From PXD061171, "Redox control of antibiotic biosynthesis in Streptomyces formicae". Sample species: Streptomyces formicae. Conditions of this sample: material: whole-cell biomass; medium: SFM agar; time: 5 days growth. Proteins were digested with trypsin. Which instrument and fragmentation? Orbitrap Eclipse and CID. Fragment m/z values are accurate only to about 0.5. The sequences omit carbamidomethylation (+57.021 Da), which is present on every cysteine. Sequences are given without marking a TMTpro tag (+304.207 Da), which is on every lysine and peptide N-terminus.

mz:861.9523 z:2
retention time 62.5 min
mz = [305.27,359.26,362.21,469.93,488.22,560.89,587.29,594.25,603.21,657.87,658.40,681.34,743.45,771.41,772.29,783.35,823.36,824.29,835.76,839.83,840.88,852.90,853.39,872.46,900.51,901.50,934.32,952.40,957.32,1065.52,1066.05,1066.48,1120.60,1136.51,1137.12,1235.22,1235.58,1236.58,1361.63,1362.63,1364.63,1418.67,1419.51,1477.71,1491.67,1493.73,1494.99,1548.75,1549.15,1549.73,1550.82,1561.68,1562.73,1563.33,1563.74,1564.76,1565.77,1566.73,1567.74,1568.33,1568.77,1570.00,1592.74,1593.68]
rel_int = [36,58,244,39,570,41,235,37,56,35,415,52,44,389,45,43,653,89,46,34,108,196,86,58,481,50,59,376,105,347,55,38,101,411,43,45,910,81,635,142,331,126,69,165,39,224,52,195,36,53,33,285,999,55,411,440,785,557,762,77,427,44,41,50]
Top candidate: GPQAIEGYDEIAR (prob. 99%)
Modifications: only the fixed ones
Monoisotopic mass: 1721.8909 Da
Bonds covered: 11 of 12
Protein's organism: Streptomyces formicae
Neutral mass: 1721.890 Da
Stretches of unproven order: P2-Q3
Matched peaks: 359.26 (y3+), 362.21 (b1+), 488.22 (y4+), 587.29 (b3+), 603.21 (y5+), 658.40 (b4+), 681.34 (y12++), 743.45 (a5+), 771.41 (b5+), 772.29 (b5+ 13C), 823.36 (y7+), 824.29 (y7+ 13C), 852.90 (prec-H2O++), 872.46 (a6+), 900.51 (b6+), 901.50 (b6+ 13C), 934.32 (y8-H2O+), 952.40 (y8+), 957.32 (b7+), 1065.52 (y9+), 1120.60 (b8+), 1136.51 (y10+), 1235.58 (b9+), 1236.58 (b9+ 13C), 1361.63 (y12+), 1362.63 (y12+ 13C), 1364.63 (b10+), 1477.71 (b11+), 1548.75 (b12+)